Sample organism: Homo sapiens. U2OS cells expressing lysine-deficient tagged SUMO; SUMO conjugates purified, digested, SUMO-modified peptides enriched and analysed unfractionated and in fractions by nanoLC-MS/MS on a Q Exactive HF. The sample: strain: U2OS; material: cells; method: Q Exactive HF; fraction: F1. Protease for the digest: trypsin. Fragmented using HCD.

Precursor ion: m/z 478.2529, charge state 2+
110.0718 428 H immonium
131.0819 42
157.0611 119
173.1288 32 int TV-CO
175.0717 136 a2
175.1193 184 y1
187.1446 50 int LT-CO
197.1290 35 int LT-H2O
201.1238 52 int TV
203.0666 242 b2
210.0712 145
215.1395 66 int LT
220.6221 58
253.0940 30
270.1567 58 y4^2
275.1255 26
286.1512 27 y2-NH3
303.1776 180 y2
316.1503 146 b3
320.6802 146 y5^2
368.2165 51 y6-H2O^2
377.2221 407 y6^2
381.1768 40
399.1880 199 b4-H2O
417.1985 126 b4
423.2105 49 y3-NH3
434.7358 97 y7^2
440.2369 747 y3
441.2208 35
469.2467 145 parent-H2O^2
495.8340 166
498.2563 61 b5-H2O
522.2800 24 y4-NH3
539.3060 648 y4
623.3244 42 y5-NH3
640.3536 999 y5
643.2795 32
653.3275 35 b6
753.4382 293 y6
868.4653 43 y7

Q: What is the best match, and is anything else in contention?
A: SDLTVHQR
Conf.: confident

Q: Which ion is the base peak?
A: Peak at m/z 640.3536, assigned y5: the last 5 residues (TVHQR), charge 1+.